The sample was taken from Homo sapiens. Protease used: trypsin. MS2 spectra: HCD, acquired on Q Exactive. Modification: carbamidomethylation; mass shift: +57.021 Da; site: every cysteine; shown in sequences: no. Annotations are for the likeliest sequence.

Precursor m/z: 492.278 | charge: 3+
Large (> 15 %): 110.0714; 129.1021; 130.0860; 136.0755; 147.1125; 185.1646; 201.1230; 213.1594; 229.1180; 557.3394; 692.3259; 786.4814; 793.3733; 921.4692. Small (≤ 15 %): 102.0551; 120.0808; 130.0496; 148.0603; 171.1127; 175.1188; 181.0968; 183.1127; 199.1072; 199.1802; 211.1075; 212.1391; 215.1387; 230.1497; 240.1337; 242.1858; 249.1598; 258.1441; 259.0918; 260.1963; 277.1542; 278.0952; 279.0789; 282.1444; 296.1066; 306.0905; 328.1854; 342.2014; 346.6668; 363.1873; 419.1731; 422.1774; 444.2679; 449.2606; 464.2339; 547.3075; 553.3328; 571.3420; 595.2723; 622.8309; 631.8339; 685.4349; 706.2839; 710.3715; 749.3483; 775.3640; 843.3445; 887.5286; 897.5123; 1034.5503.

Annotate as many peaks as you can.
  147.11 y1 +K
  363.19 y3 +SQ(deam)
  464.23 y4 +T
  595.27 y5 +M
  692.33 y6 +P
  346.67 y6++
  793.37 y7 +T
  921.47 y8 +K
  1034.55 y9 +I
  631.83 y11++ +EV
  213.16 b2 +LV
  342.20 b3 +E
  129.10 y1-H2O
  130.09 y1-NH3
  258.14 y2-H2O
  775.36 y7-H2O
  622.83 y11-H2O++
  185.16 a2
  328.19 internal VEV
  102.06 imm. E

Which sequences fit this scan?
LVEVIKTPMTSQ(deam)K
How sure: 98%
Other contenders: none found

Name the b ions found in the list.
b2 and b3.